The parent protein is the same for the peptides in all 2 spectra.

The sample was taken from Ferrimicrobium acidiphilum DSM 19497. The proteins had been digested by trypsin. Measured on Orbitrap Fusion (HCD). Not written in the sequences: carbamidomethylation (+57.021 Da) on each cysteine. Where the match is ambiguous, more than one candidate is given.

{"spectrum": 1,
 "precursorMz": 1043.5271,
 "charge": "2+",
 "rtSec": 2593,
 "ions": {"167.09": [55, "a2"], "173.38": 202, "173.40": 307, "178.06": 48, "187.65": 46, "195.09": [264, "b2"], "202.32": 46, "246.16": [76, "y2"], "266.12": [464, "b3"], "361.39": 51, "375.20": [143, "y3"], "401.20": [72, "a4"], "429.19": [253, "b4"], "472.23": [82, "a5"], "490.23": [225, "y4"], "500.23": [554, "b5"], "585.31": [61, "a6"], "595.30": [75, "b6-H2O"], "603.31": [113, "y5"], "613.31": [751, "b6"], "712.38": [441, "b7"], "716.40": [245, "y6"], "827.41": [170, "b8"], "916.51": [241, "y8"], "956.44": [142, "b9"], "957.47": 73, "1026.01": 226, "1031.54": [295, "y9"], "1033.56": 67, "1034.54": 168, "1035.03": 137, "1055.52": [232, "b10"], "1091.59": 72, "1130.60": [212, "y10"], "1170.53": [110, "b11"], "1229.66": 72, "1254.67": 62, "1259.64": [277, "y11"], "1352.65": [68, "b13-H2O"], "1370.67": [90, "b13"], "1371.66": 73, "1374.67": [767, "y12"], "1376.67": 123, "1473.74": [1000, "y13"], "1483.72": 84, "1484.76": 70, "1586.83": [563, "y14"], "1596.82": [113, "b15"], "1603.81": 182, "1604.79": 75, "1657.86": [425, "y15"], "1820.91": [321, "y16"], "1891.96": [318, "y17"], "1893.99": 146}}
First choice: GHAYAIVDEVDSILIDEAR
Estimated confidence: confident, 99%

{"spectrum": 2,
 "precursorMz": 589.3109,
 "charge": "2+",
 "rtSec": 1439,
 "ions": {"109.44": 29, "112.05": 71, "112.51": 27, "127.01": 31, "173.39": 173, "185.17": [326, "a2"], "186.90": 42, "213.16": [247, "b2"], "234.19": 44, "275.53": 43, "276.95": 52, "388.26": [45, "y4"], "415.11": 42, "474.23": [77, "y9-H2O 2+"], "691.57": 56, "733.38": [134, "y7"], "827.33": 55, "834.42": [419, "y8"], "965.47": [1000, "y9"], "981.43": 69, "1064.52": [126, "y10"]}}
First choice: IVMTTEDGIAK
Estimated confidence: confident, 99%

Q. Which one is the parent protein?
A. Protein translocase subunit SecA (secA, A0A0D8FVV7).

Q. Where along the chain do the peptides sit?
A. GHAYAIVDEVDSILIDEAR (201-219), IVMTTEDGIAK (259-269).

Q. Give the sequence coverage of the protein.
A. 30 of 912 residues covered (3%).